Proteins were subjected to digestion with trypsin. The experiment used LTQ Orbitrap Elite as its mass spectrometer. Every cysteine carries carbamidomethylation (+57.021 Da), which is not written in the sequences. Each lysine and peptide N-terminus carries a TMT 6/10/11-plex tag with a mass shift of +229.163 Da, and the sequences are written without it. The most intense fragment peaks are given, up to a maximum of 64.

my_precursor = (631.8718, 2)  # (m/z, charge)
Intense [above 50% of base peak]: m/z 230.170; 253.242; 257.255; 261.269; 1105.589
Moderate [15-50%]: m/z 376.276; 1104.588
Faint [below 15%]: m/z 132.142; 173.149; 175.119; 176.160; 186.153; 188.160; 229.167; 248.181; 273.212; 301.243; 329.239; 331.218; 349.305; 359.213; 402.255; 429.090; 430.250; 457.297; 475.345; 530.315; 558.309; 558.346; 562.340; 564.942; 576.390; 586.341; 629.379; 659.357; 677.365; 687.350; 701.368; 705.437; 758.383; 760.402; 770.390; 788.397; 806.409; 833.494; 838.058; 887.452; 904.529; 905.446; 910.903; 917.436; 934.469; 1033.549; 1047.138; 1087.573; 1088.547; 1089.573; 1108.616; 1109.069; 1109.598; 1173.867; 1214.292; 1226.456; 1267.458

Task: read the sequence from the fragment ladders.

The precursor ion at m/z 631.8718 carries charge 2+, so its neutral mass is 1261.729 Da.

y ladder, read from the C-terminal end, beginning with water plus a proton (19.018):
y1 376.276: +357.258 = K(+229.16)
y2 475.345: +99.069 = V
y3 576.390: +101.045 = T
y4 705.437: +129.047 = E
y5 833.494: +128.057 = Q
y6 904.529: +71.035 = A
Beyond the last y ion, up to the whole peptide (MH+): 358.21 = E with the terminal +229.16

Series: b; read from: N-terminus; start: a proton (1.007):
b1 359.213: +358.206 = E with the terminal +229.16
b2 430.250: +71.037 = A
b3 558.309: +128.059 = Q
b4 687.350: +129.041 = E
b5 788.397: +101.047 = T
From the end of the b ladder to the whole peptide (MH+, less water): 456.33 = a mass that would fit K(+229.16) + V

With a calculated mass of 1261.728 Da, EAQETVK is the matched peptide.

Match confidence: 99%
Interpreted peaks:
230.170	whole tag
331.218	a1
359.213	b1
376.276	y1
402.255	a2
430.250	b2
475.345	y2
530.315	a3
558.309	b3
576.390	y3
659.357	a4
687.350	b4
705.437	y4
760.402	a5
770.390	b5-H2O
788.397	b5
833.494	y5
904.529	y6